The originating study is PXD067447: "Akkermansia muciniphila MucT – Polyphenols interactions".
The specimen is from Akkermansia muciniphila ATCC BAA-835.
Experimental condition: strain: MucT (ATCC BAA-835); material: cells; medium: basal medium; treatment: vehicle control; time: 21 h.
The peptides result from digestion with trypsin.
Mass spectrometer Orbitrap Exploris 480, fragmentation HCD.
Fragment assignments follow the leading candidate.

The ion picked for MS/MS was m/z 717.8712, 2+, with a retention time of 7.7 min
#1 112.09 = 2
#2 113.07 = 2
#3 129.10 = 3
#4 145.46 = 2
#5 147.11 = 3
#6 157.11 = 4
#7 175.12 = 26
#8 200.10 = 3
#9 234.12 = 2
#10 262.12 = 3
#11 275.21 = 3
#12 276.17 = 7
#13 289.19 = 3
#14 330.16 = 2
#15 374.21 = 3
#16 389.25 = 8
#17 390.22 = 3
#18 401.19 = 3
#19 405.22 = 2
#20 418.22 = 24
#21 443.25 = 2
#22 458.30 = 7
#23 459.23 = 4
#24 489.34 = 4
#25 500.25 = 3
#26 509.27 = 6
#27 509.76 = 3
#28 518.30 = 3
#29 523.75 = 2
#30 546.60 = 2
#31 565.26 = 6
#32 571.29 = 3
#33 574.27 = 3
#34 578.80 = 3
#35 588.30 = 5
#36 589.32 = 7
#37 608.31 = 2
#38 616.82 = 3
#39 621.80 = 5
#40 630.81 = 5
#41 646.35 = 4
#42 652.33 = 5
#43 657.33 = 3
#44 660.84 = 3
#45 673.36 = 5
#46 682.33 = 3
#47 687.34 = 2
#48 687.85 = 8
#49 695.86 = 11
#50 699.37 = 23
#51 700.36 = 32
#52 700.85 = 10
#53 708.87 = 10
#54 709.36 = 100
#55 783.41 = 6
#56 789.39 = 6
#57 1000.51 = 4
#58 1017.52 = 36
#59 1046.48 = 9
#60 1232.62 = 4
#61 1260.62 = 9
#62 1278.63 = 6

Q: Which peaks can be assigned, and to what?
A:
* 175.12 = y(1)
* 389.25 = y(3)
* 518.30 = y(4)
* 646.35 = y(5)
* 783.41 = y(6)
* 1017.52 = y(8)
* 509.27 = y(8)²⁺
* 660.84 = y(10)²⁺
* 262.12 = b(2)
* 418.22 = b(3)
* 652.33 = b(5)
* 789.39 = b(6)
* 459.23 = b(7)²⁺
* 1046.48 = b(8)
* 523.75 = b(8)²⁺
* 574.27 = b(9)²⁺
* 1260.62 = b(10)
* 630.81 = b(10)²⁺
* 157.11 = y(1)-H2O
* 1000.51 = y(8)-NH3
* 500.25 = y(8)-H2O²⁺
* 578.80 = y(9)-NH3²⁺
* 401.19 = b(3)-NH3
* 565.26 = b(9)-H2O²⁺
* 621.80 = b(10)-H2O²⁺
* 234.12 = a(2)
* 390.22 = a(3)
* 1232.62 = a(10)
* 708.87 = precursor-H2O²⁺
* 709.36 = precursor-NH3²⁺
* 112.09 = imm(R-NH3)

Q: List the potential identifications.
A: {"NFRPHHQETIR": "99%"}

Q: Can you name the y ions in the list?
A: y1, y3, y4, y5, y6, y8 and y10.

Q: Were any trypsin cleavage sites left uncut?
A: The peptide contains none.

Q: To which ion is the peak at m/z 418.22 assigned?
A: The peak at m/z 418.22 belongs to b(3), i.e. the first 3 residues (NFR), charge 1+.